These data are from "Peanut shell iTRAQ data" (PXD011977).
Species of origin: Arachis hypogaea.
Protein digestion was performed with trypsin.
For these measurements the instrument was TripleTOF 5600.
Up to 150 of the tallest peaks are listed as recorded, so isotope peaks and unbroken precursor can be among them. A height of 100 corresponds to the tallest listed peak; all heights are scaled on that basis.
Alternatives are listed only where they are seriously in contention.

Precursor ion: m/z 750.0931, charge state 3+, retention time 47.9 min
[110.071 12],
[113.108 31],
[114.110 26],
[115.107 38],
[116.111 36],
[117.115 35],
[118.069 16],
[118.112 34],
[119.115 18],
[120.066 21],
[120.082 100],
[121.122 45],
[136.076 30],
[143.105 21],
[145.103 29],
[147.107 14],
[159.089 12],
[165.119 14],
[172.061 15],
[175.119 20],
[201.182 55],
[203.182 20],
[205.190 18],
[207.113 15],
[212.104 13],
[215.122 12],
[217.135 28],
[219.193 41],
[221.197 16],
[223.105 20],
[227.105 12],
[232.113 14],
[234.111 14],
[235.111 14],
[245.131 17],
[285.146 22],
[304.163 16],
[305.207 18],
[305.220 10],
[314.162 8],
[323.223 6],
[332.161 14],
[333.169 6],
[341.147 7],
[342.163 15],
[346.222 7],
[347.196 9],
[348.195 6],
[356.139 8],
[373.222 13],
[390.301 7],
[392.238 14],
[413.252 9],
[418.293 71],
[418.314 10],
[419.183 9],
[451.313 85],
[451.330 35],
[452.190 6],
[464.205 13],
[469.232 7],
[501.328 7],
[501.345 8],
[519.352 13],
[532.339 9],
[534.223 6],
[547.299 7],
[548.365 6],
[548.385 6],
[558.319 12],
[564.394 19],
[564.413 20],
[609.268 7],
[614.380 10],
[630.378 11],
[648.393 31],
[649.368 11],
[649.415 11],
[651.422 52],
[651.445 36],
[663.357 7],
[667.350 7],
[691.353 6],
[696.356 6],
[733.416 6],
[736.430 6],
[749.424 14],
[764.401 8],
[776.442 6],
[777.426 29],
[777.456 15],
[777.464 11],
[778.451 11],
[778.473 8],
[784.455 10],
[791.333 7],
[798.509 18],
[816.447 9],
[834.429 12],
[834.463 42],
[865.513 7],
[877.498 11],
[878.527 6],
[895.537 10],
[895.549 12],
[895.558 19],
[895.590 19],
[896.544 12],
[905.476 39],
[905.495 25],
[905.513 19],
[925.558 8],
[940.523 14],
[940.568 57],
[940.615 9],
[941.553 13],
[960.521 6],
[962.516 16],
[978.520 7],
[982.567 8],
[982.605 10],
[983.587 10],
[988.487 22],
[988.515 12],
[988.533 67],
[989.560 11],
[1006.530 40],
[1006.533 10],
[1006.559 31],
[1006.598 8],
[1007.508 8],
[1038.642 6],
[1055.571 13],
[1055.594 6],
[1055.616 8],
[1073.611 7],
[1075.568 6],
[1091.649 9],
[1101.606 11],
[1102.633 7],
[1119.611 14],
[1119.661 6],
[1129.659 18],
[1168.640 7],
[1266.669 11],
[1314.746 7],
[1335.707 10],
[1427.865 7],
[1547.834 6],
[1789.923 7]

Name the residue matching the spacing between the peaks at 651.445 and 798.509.
The gap amounts to 147.064; the matching residue is phenylalanine (F) at residue mass 147.068.

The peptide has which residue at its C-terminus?
K = lysine.

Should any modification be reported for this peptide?
Yep: an iTRAQ 8-plex tag on the N-terminus and an iTRAQ 8-plex tag on K15.

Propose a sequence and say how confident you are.
[iTRAQ8plex]-ITEEGATLFSPFSLK[iTRAQ8plex], 99%

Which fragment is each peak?
451.313 y1, 564.394 y2, 651.445 y3, 798.509 y4, 895.558 y5, 982.605 y6, 1129.659 y7, 736.430 y11++, 418.293 b1, 519.352 b2, 648.393 b3, 777.426 b4, 834.463 b5, 905.495 b6, 1006.533 b7, 1119.611 b8, 1266.669 b9, 878.527 y5-NH3, 501.328 b2-H2O, 630.378 b3-H2O, 816.447 b5-H2O, 988.533 b7-H2O, 1101.606 b8-H2O, 1335.707 b10-H2O, 390.301 a1, 877.498 a6, 332.161 FSP internal, 348.195 LFS internal, 113.108 reporter ion, 114.110 reporter ion, 115.107 reporter ion, 116.111 reporter ion, 117.115 reporter ion, 118.112 reporter ion, 119.115 reporter ion, 121.122 reporter ion

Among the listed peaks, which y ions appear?
y1, y2, y3, y4, y5, y6, y7 and y11.